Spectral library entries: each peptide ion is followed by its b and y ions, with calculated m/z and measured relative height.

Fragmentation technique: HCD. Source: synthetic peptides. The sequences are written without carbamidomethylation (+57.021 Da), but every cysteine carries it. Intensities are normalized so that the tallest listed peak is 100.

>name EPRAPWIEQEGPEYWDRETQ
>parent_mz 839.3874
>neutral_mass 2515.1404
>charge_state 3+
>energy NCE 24
- 147.076: 100 y1
- 227.103: 27 b2
- 248.124: 29 y2
- 383.204: 5 b3
- 425.732: 5 b7^2+
- 454.241: 10 b4
- 490.253: 10 b8^2+
- 533.268: 13 y4
- 554.283: 17 b9^2+
- 612.270: 66 y9^2+
- 618.804: 32 b10^2+
- 640.781: 46 y10^2+
- 647.315: 11 b11^2+
- 648.295: 42 y5
- 705.302: 12 y11^2+
- 737.373: 25 b6
- 769.331: 11 y12^2+
- 834.374: 75 y6
- 841.894: 14 b14^2+
- 850.457: 41 b7
- 934.934: 10 b15^2+
- 979.500: 36 b8
- 997.437: 37 y7
- 1070.498: 7 b17^2+
- 1107.558: 22 b9
- 1135.019: 22 b18^2+
- 1185.543: 33 b19^2+
- 1223.533: 44 y9
- 1236.601: 30 b10
- 1280.554: 62 y10
- 1293.622: 35 b11
- 1409.597: 21 y11
- 1537.655: 8 y12
- 1666.698: 5 y13

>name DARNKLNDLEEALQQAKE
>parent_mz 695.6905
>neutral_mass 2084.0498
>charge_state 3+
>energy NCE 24
- 148.060: 19 y1
- 276.155: 37 y2
- 343.172: 10 b3
- 347.193: 21 y3
- 406.722: 13 b7^2+
- 457.215: 5 b4
- 464.236: 51 b8^2+
- 475.251: 30 y4
- 520.778: 37 b9^2+
- 585.299: 56 b10^2+
- 585.310: 56 b5
- 603.310: 31 y5
- 649.820: 51 b11^2+
- 685.339: 64 b12^2+
- 716.394: 38 y6
- 741.881: 51 b13^2+
- 787.431: 39 y7
- 805.910: 53 b14^2+
- 814.928: 7 y14^2+
- 869.940: 34 b15^2+
- 905.458: 100 b16^2+
- 916.473: 39 y8
- 927.464: 8 b8
- 969.506: 9 b17^2+
- 1045.516: 42 y9
- 1158.600: 14 y10

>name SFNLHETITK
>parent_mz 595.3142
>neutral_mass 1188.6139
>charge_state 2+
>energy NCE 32
- 147.113: 53 y1
- 235.108: 44 b2
- 248.160: 53 y2
- 349.151: 43 b3
- 361.245: 10 y3
- 364.701: 10 y6^2+
- 415.196: 4 b7^2+
- 421.243: 8 y7^2+
- 462.235: 7 b4
- 462.292: 20 y4
- 478.264: 46 y8^2+
- 522.261: 4 b9^2+
- 551.798: 22 y9^2+
- 591.335: 31 y5
- 599.294: 18 b5
- 728.394: 100 y6
- 829.384: 27 b7
- 841.478: 37 y7
- 942.468: 16 b8
- 955.521: 54 y8
- 1043.516: 7 b9

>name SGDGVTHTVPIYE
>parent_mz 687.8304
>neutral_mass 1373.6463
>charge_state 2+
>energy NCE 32
- 145.061: 3 b2
- 148.060: 31 y1
- 260.088: 2 b3
- 311.124: 100 y2
- 317.109: 2 b4
- 378.170: 1 b8^2+
- 416.178: 2 b5
- 424.208: 1 y3
- 427.704: 3 b9^2+
- 476.230: 12 b10^2+
- 517.225: 2 b6
- 521.261: 20 y4
- 532.772: 1 b11^2+
- 620.329: 1 y5
- 654.284: 10 b7
- 755.332: 21 b8
- 854.400: 44 b9
- 951.453: 9 b10
- 1064.537: 33 b11
- 1115.573: 1 y10
- 1227.600: 2 b12

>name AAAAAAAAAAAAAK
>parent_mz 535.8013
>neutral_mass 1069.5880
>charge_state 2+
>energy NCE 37
- 143.081: 62 b2
- 147.113: 12 y1
- 214.119: 100 b3
- 218.150: 9 y2
- 285.156: 74 b4
- 289.187: 15 y3
- 356.193: 62 b5
- 358.208: 1 y9^2+
- 360.224: 14 y4
- 427.230: 51 b6
- 431.261: 13 y5
- 498.267: 33 b7
- 502.298: 19 y6
- 569.304: 15 b8
- 573.336: 27 y7
- 640.341: 8 b9
- 644.373: 35 y8
- 711.378: 2 b10
- 715.410: 38 y9
- 786.447: 29 y10
- 857.484: 13 y11
- 928.521: 6 y12

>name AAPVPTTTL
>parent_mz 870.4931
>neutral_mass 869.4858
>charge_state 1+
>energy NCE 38
- 132.102: 4 y1
- 143.081: 9 b2
- 233.150: 47 y2
- 240.134: 100 b3
- 334.197: 22 y3
- 339.203: 6 b4
- 435.245: 7 y4
- 532.298: 81 y5
- 631.366: 4 y6
- 728.419: 1 y7

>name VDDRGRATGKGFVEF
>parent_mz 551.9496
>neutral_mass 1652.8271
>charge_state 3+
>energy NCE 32
- 166.086: 100 y1
- 295.129: 12 y2
- 350.180: 5 b6^2+
- 464.733: 5 b9^2+
- 528.781: 9 b10^2+
- 557.292: 15 b11^2+
- 630.826: 78 b12^2+
- 680.360: 89 b13^2+
- 744.881: 98 b14^2+

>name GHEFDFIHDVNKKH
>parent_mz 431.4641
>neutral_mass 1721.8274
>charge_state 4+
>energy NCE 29
- 156.077: 100 y1
- 195.088: 62 b2
- 206.637: 3 y3^2+
- 263.658: 3 y4^2+
- 284.172: 9 y2
- 293.159: 20 y7^3+
- 293.616: 2 b5^2+
- 313.193: 14 y5^2+
- 324.130: 25 b3
- 330.854: 6 y8^3+
- 367.151: 1 b6^2+
- 370.706: 14 y6^2+
- 379.877: 10 y9^3+
- 412.267: 5 y3
- 418.219: 3 y10^3+
- 423.693: 1 b7^2+
- 439.236: 98 y7^2+
- 467.242: 2 y11^3+
- 471.199: 8 b4
- 492.222: 2 b8^2+
- 495.778: 20 y8^2+
- 510.256: 1 y12^3+
- 523.260: 2 b13^3+
- 526.310: 5 y4
- 549.736: 9 b9^2+
- 569.312: 9 y9^2+
- 586.226: 32 b5
- 599.270: 1 b10^2+
- 625.378: 4 y5
- 626.825: 11 y10^2+
- 656.291: 1 b11^2+
- 700.359: 1 y11^2+
- 733.294: 21 b6
- 740.405: 10 y6
- 846.378: 3 b7
- 877.464: 2 y7

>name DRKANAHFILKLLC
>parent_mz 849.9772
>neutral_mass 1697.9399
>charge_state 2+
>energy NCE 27
- 179.048: 16 y1
- 272.135: 2 b2
- 292.133: 6 y2
- 400.230: 1 b3
- 405.217: 5 y3
- 470.741: 6 b8^2+
- 527.283: 16 b9^2+
- 533.312: 12 y4
- 583.825: 27 b10^2+
- 585.310: 2 b5
- 646.396: 9 y5
- 647.873: 42 b11^2+
- 656.347: 3 b6
- 704.415: 82 b12^2+
- 759.480: 3 y6
- 760.957: 100 b13^2+
- 792.464: 15 y13^2+
- 793.406: 7 b7
- 906.548: 3 y7
- 940.475: 6 b8
- 1053.559: 11 b9
- 1166.643: 11 b10
- 1294.738: 7 b11